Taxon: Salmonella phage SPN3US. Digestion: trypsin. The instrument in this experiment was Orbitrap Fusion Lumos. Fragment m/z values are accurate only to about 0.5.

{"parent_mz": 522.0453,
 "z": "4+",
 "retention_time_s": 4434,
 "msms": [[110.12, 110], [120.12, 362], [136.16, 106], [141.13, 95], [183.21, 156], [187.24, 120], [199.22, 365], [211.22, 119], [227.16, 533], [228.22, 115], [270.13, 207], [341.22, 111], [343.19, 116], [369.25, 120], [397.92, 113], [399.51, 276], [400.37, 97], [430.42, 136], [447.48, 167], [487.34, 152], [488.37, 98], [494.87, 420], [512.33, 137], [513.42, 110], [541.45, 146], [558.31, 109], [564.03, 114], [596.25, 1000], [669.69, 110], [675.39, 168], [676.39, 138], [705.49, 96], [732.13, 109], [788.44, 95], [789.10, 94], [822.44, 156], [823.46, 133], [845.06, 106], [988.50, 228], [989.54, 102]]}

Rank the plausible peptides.
ADLPLLSHHLPADFAALRK
Certainty: 99%

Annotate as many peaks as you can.
110.12 is imm H, 120.12 is imm F, 187.24 is b2, 199.22 is b4++, 369.25 is a4, 487.34 is y4, 494.87 is y9++, 558.31 is y5, 564.03 is y15+++, 596.25 is y16+++, 705.49 is y6, 732.13 is y13++, 788.44 is y14++, 845.06 is y15++, 988.50 is y9, 989.54 is y9 isotope

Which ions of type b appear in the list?
b2 and b4.

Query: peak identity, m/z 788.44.
m/z 788.44 corresponds to y14++, i.e. the last 14 residues (LSHHLPADFAALRK), charge 2+.

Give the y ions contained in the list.
y4, y5, y6, y9, y13, y14, y15 and y16.